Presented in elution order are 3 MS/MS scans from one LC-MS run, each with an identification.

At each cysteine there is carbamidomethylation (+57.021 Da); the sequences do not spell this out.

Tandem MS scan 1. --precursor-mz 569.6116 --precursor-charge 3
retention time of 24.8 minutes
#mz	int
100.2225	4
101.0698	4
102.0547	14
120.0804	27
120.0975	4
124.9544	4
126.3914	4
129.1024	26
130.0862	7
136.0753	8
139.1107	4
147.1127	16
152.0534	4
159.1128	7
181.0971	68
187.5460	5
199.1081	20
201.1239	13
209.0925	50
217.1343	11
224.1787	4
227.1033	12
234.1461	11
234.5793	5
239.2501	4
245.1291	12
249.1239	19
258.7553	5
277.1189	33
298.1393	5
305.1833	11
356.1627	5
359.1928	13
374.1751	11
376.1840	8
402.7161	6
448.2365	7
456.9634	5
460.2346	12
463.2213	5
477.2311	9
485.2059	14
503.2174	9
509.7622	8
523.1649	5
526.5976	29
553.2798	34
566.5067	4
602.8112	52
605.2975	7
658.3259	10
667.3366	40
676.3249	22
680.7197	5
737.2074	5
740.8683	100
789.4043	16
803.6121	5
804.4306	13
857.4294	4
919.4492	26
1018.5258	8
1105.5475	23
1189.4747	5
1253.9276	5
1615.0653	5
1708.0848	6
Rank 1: (+42.01)-SPFEVSVDKAQGDASK
ID confidence: firm, 99%
Molecular formula: C73H115N19O28 | Calculated mass: 1705.8159 Da | Mass error: -1.7 ppm | Intensity explained: 76%
Ions assigned:
imm. Q 101.0698
a(1) 102.0547
imm. F 120.0804
y(1)-18 129.1024
y(1)-17 130.0862
y(1) 147.1127
a(2) 199.1081
b(2)-18 209.0925
internal PF-28 217.1343
b(2) 227.1033
y(2) 234.1461
internal PF 245.1291
internal FE-28 249.1239
internal FE 277.1189
y(3) 305.1833
b(3)-18 356.1627
b(3) 374.1751
y(8)^2 402.7161
y(9)^2 460.2346
internal FEVS 463.2213
y(5) 477.2311
b(4)-18 485.2059
b(4) 503.2174
y(10)^2 509.7622
y(15)^3 526.5976
y(11)^2 553.2798
y(12)^2 602.8112
y(6) 605.2975
y(7)-18 658.3259
y(13)^2 667.3366
y(7) 676.3249
y(14)^2 740.8683
y(15)^2 789.4043
y(8) 804.4306
y(9) 919.4492
y(10) 1018.5258
y(11) 1105.5475

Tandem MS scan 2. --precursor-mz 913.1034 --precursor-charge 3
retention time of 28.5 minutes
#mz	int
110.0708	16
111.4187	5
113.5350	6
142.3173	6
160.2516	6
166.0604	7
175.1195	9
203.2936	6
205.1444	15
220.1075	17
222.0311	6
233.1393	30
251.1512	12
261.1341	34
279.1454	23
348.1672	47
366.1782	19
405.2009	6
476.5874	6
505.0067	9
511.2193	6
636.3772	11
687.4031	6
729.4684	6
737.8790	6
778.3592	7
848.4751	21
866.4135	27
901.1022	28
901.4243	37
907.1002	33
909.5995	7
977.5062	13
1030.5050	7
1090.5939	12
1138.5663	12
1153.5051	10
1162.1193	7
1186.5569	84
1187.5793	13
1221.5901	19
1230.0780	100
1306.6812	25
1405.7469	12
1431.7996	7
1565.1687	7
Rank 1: (+42.01)-VHSPSGAVEECHVSELEPDKYAVR
ID confidence: good, 90%
Molecular formula: C117H181N33O41S | Calculated mass: 2736.2813 Da | Mass error: +2.6 ppm | Intensity explained: 62%
Ions assigned:
imm. H 110.0708
y(1) 175.1195
a(2) 251.1512
b(2)-18 261.1341
b(2) 279.1454
b(3)-18 348.1672
b(3) 366.1782
y(5) 636.3772
y(7) 848.4751
prec-18^3 907.1002
y(8) 977.5062
y(17)^2 1030.5050
y(9) 1090.5939
y(21)^2 1186.5569
y(22)-17^2 1221.5901
y(22)^2 1230.0780
y(11) 1306.6812
y(12) 1405.7469

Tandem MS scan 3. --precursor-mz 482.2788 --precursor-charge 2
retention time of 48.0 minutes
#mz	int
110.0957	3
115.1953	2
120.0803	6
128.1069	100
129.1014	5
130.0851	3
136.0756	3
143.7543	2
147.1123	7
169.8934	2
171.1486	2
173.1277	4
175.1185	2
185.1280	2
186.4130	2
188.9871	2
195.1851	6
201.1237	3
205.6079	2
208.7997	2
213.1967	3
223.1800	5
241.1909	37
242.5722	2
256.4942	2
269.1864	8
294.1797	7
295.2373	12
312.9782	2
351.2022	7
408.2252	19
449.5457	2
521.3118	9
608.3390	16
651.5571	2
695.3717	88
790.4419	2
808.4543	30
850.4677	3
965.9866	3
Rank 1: (+42.01)-LLSSLGGFK
ID confidence: firm, 99%
Molecular formula: C45H74N10O13 | Calculated mass: 962.5437 Da | Mass error: -0.7 ppm | Intensity explained: 85%
Ions assigned:
imm. F 120.0803
a(1) 128.1069
y(1)-18 129.1014
y(1)-17 130.0851
y(1) 147.1123
internal LS-28 173.1277
internal LS 201.1237
a(2) 241.1909
b(2) 269.1864
y(2) 294.1797
y(3) 351.2022
y(4) 408.2252
y(5) 521.3118
y(6) 608.3390
y(7) 695.3717
y(8)-18 790.4419
y(8) 808.4543

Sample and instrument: Derived from Homo sapiens. The peptides result from digestion with trypsin. Which fragmentation method? HCD.